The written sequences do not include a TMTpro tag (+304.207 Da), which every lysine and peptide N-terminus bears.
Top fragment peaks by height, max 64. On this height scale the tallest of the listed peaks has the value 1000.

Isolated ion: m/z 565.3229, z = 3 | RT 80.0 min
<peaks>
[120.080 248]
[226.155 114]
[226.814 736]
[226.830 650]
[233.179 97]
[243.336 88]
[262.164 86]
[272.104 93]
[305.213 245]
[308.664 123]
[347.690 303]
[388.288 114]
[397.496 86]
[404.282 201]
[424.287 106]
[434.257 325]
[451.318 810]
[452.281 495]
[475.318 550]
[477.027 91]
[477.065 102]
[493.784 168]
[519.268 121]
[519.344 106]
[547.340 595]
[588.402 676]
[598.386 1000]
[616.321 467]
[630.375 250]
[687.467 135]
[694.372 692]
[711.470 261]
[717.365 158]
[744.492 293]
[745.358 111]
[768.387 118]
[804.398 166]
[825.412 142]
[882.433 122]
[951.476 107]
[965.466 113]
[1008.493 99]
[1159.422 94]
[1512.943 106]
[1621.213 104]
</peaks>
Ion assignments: [(451.32, "y1"), (598.39, "y2"), (711.47, "y3"), (434.26, "b1"), (547.34, "b2"), (694.37, "b3"), (825.41, "b4"), (882.43, "b5"), (630.38, "b3-CH4SO"), (965.47, "b6-H2O"), (519.34, "a2"), (120.08, "F immonium"), (305.21, "cleaved tag")]
Hits:
#1 ELM(+15.99)MGTIFK: 60%
#2 ELM(+15.99)MGTLFK: 35%
The I/L forms fit the peaks equally well.
Measured neutral mass: 1692.947 Da

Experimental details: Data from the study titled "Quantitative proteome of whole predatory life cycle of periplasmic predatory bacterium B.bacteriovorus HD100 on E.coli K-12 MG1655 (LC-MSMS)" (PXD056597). The analysed material came from Bdellovibrio bacteriovorus HD100. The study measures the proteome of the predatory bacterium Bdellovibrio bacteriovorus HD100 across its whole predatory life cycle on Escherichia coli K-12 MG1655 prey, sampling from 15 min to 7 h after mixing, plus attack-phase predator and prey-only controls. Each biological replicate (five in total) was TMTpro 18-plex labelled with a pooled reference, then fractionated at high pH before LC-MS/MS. Sample details: strain: HD100 and K-12 MG1655; material: cell pellet; genotype: wild type; medium: Ca/HEPES buffer. Peptides were produced with trypsin as the protease. Instrument for these spectra: Orbitrap Fusion Lumos.